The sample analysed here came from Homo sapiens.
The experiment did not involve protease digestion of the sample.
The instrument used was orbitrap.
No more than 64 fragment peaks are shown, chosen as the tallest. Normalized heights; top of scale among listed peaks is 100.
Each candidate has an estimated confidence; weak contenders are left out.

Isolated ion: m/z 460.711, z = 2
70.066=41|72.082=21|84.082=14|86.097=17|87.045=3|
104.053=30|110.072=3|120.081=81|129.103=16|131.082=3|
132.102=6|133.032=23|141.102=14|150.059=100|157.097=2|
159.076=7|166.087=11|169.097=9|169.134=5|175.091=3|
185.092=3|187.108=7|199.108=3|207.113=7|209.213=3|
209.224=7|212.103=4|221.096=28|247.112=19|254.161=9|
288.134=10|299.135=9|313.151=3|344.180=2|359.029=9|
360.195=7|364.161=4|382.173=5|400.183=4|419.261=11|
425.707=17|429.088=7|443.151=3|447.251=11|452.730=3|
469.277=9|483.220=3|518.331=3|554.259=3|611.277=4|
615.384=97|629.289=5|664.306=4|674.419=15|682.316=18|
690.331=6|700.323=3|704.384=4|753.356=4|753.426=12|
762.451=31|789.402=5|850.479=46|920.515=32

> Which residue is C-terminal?
M, that is, methionine.

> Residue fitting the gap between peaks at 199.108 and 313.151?
The spacing comes out at 114.043. That corresponds to asparagine (N), residue mass 114.043.

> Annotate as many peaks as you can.
- 70.066: Imm-P
- 104.053: Imm-M
- 150.059: y1+
- 199.108: b2+
- 221.096: y2+
- 299.135: int PNS
- 313.151: b3+
- 382.173: b4-H2O+
- 400.183: b4+
- 483.220: b5-H2O+
- 554.259: b6-H2O+
- 611.277: b7-H2O+
- 629.289: b7+
- 682.316: b8-H2O+
- 700.323: b8+
- 753.356: b9-H2O+

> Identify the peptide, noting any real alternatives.
TPNSTAGAAM
Chance of being right: 99%